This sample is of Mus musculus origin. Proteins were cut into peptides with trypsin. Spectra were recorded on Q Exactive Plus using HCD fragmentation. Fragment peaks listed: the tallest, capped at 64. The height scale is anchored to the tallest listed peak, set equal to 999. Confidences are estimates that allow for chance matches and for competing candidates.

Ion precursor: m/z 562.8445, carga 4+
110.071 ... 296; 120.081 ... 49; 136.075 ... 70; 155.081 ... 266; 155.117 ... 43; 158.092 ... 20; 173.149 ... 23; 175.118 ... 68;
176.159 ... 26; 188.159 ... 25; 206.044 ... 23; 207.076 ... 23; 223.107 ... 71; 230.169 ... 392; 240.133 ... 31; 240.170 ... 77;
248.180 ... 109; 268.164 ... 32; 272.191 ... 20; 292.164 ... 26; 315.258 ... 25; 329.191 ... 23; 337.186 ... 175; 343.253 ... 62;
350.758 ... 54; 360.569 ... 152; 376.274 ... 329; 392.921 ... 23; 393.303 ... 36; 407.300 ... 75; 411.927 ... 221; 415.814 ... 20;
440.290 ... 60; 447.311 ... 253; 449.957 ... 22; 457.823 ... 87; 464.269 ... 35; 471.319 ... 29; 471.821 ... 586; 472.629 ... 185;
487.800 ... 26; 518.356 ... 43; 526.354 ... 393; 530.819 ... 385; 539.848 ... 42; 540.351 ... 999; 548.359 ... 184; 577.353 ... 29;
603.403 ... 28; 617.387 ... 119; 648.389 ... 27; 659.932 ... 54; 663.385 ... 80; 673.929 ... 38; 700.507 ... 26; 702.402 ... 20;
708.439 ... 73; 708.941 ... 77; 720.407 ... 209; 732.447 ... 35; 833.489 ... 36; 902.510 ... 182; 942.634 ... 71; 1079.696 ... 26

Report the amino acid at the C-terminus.
Lysine, symbol K.

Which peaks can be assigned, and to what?
imm(H) 110.071, PG internal 155.081, whole tag 230.169, GLS(-h2o) internal 240.133, PGL internal 268.164, a1 315.258, PGLS(-h2o) internal 337.186, b1 343.253, b2 2+ 350.758, b5 3+ 360.569, y1 376.274, b6 3+ 392.921, b3 2+ 407.300, b7 3+ 411.927, y2 447.311, b4 2+ 471.821, b9 3+ 472.629, b5 2+ 540.351, y3 548.359, b7 2+ 617.387, y4 663.385, b8 2+ 673.929, b2 700.507, y5-H2O 702.402, b9 2+ 708.439, b9 2+ iso1 708.941, y5 720.407, y6 833.489, y7 902.510, b4 942.634, b5 1079.696

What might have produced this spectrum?
* (tmt)-IK(tmt)IEHPGLS(-h2o)IGDTAK(tmt) [very likely, 90%]

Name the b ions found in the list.
b1, b2, b3, b4, b5, b6, b7, b8 and b9.